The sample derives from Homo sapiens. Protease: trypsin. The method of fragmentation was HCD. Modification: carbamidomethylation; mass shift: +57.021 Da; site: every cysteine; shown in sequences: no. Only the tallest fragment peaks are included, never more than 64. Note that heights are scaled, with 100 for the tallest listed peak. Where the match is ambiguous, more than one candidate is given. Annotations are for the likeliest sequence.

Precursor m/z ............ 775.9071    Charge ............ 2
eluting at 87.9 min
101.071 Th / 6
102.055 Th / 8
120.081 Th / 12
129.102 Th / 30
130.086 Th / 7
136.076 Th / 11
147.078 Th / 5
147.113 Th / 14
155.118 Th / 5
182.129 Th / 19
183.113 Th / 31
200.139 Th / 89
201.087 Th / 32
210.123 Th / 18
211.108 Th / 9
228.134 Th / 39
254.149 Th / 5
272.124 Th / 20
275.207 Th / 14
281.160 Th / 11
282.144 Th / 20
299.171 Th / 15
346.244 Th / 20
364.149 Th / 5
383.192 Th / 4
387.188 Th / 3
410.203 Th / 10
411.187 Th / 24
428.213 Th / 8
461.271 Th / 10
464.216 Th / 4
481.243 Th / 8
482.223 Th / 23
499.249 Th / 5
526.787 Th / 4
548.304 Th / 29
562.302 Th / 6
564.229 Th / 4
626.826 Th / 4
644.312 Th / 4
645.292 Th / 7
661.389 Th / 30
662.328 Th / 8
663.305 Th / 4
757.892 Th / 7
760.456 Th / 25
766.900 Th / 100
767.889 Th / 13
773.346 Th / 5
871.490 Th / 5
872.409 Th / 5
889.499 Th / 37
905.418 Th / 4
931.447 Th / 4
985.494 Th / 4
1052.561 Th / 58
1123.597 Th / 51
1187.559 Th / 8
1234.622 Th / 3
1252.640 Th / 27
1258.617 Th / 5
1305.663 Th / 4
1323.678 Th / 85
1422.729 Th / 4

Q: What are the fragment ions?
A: y1 = 147.113; y2 = 275.207; y3 = 346.244; y4 = 461.271; y5 = 548.304; y6 = 661.389; y7 = 760.456; y8 = 889.499; y9 = 1052.561; y9^2+ = 526.787; y10 = 1123.597; y10^2+ = 562.302; y11 = 1252.640; y11^2+ = 626.826; y12 = 1323.678; b2 = 228.134; b3 = 299.171; b4 = 428.213; b5 = 499.249; y1-H2O = 129.102; y1-NH3 = 130.086; y8-H2O = 871.490; y11-H2O = 1234.622; y12-H2O = 1305.663; b2-H2O = 210.123; b2-NH3 = 211.108; b3-H2O = 281.160; b3-NH3 = 282.144; b4-H2O = 410.203; b4-NH3 = 411.187; b5-H2O = 481.243; b5-NH3 = 482.223; b6-NH3 = 645.292; b7-H2O = 773.346; b8-H2O = 872.409; b9-H2O = 985.494; b11-H2O = 1187.559; a1 = 101.071; a2 = 200.139; precursor-H2O^2+ = 766.900; internal AE = 201.087; internal AEA = 272.124; internal EAY = 364.149; internal LSDA = 387.188; imm. E = 102.055; imm. Y = 136.076

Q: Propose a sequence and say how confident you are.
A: QVAEAYEVLSDAKK
Posterior probability: 99%

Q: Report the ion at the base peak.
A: The ion observed at m/z 766.900 is precursor-H2O^2+. It represents the whole peptide after loss of water.

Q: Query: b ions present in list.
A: b2, b3, b4 and b5.

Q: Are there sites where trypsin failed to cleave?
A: 1: after K13.

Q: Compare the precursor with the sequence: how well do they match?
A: From the calculated m/z, 775.9067, an error of +0.6 ppm follows.